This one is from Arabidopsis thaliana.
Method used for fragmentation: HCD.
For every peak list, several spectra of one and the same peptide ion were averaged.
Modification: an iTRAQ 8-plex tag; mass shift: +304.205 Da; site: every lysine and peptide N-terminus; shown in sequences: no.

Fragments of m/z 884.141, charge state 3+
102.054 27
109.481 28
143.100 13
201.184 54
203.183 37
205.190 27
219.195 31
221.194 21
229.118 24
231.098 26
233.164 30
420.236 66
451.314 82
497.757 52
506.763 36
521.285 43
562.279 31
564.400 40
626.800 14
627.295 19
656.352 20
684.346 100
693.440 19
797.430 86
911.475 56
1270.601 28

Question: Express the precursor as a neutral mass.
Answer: 2649.401 Da, which is the difference m/z − 1.00728 multiplied by 3.

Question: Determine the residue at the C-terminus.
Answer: That is lysine (K).

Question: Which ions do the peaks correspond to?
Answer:
y_1 +K: 451.314
y_2 +L: 564.400
y_3 +E: 693.440
b_1 +D: 420.236
b_2 +T: 521.285
b_3 +Y: 684.346
b_4 +L: 797.430
b_5 +N: 911.475
b_8 +TEE: 1270.601
a_3: 656.352
int(ID): 229.118
int(TE): 231.098
Imm-E: 102.054

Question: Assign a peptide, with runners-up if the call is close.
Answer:
1. DTYLNTEEFIDAVAAELK 99%

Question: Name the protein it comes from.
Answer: Cytosolic isocitrate dehydrogenase [NADP] (CICDH, Q9SRZ6), residues 388 to 405.

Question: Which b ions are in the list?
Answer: b1, b2, b3, b4, b5 and b8.